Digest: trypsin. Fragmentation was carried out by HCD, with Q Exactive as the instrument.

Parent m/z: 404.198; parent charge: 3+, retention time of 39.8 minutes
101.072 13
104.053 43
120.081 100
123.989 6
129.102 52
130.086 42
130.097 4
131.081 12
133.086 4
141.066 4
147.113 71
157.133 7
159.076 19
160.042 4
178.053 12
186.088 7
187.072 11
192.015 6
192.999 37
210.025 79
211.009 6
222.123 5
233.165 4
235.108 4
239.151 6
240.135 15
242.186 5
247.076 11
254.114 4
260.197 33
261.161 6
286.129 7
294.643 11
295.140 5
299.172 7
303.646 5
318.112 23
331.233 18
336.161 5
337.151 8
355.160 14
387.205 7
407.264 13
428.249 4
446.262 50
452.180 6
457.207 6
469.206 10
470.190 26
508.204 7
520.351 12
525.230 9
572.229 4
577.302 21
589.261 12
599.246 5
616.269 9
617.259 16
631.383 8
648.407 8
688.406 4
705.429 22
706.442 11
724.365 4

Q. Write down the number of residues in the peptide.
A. Number of residues: 10.

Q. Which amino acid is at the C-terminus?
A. Lysine [K].

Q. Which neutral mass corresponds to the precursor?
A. 1209.572 Da [(m/z − 1.00728) × 3].

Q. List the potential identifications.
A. QKDDFMN[Deamidated]AIK (firm)

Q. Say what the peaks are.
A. b2-H2O²⁺ = 120.081, y1 = 147.113, y1-H2O = 129.102, y4 = 446.262, imm M = 104.053, y1-NH3 = 130.086, y2 = 260.197, b4-NH3 = 470.190, MN[Deamidated]A internal = 318.112, y5 = 577.302, N[Deamidated]A-CO internal = 159.076, y3 = 331.233, b5-NH3 = 617.259, b2-NH3 = 240.135, b3-NH3 = 355.160, a1 = 101.072, MN[Deamidated] internal = 247.076, N[Deamidated]A internal = 187.072, b4-H2O = 469.206, b5-H2O = 616.269, b2-H2O = 239.151, y2-H2O = 242.186, b4-H2O²⁺ = 235.108, y4-H2O = 428.249, y6 = 724.365

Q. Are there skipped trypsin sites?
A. Count: 1. Location: after K2.